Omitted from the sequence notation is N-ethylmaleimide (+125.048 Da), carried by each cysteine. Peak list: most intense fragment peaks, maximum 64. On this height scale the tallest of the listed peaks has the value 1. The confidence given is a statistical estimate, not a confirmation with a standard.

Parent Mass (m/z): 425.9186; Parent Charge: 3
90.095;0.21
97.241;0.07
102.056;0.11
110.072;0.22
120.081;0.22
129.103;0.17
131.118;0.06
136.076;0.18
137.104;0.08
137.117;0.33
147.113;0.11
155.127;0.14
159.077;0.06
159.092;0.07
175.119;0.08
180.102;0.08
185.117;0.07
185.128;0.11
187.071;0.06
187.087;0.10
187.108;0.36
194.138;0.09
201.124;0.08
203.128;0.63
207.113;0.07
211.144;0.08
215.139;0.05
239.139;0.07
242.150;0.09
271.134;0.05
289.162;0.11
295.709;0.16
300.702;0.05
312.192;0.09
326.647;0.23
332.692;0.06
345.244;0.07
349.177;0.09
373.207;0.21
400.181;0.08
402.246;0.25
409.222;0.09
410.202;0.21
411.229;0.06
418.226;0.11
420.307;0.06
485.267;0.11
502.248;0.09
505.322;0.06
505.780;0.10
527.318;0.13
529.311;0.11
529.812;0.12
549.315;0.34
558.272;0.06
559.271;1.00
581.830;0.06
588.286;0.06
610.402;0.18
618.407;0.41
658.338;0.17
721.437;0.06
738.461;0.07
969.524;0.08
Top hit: IGK(+8)PTLVGETSR(+10)
Confidence in the match: firm, 99%
Modifications: a heavy SILAC label on K3 and a heavy SILAC label on R12
Elemental formula: C42[13C]12H96N10[15N]6O18
Monoisotopic mass: 1274.7313 Da
Error: +2.1 ppm
Intensity explained: 32%
Backbone bonds with an ion: 8 of 11
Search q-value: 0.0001
Protein: ATPase family AAA domain-containing protein 3A homolog (bor, Q9VEX6)
Location: 285-296
Species: Drosophila melanogaster
Neutral mass: 1274.734 Da
Residues the ladder does not order: G2-K3, P4-T5, T10-S11
Identified fragments: 185.128 (y1+ +R(+10)); 373.207 (y3+ +TS); 187.108 (y3++); 502.248 (y4+ +E); 559.271 (y5+ +G); 658.338 (y6+ +V); 969.524 (y9+ +PTL); 485.267 (y9++); 581.830 (y11++ +GK(+8)); 505.322 (b5+); 618.407 (b6+ +L); 271.134 (y5-H2O++); 300.702 (b6-H2O++); 312.192 (int PTL); 102.056 (imm(E))

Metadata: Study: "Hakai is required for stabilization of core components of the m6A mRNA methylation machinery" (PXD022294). Organism of origin: Drosophila melanogaster. The sample: strain: S2R+; material: cells; silac mix: Hakai knockdown (heavy) vs lacZ control knockdown (light), forward. The peptides come from proteins digested with trypsin. Spectra from Q Exactive Plus, fragmentation method HCD.